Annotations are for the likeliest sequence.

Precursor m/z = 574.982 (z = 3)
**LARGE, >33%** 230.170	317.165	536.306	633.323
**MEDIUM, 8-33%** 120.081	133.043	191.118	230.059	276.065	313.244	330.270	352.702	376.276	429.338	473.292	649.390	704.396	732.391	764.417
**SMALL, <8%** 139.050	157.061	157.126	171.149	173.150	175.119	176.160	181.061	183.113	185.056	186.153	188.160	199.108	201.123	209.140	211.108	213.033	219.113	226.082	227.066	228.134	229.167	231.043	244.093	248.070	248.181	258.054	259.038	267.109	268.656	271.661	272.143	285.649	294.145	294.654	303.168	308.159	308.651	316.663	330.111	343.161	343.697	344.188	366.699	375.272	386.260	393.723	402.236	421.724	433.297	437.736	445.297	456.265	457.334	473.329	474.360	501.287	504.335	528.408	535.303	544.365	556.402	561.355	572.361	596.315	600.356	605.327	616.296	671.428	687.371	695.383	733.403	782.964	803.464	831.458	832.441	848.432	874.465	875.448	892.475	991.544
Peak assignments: a1 133.043; VQ internal 228.134; intact tag 230.170; QD internal 244.093; a2 248.070; b2-H2O 258.054; y2 2+ 268.656; b2 276.065; b3-H2O 2+ 308.159; b3-NH3 2+ 308.651; b3 2+ 317.165; VQD internal 343.161; b4 2+ 366.699; y1 376.276; K[+229.1629]V-CO internal 429.338; y5-H2O 2+ 437.736; DK[+229.1629]-CO internal 445.297; K[+229.1629]V internal 457.334; DK[+229.1629] internal 473.292; y2 536.306; K[+229.1629]VV internal 556.402; DK[+229.1629]V internal 572.361; a3 605.327; b3-NH3 616.296; b3 633.323; y3 649.390; DK[+229.1629]VV internal 671.428; a4 704.396; b4 732.391; y4 764.417; a5 803.464; b5 831.458; y5-H2O 874.465; y5-NH3 875.448; y5 892.475; y6 991.544
Match: C[+57.0215]DK[+229.1629]VVQDLC[+57.0215]K[+229.1629] (confidence 99%)
Calculated mass: 1721.9210 Da
Intensity explained: 65%
Bond coverage: 8 of 9
Source protein: Electron transfer flavoprotein subunit alpha, mitochondrial (Etfa, Q99LC5)
Location: 60-69
Protein's organism: Mus musculus
Order not shown by the fragments: C1-D2

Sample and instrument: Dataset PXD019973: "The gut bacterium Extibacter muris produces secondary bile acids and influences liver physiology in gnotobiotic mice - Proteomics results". Source organism: Mus musculus. Proteolytic enzyme: trypsin. The instrument used was Q Exactive HF.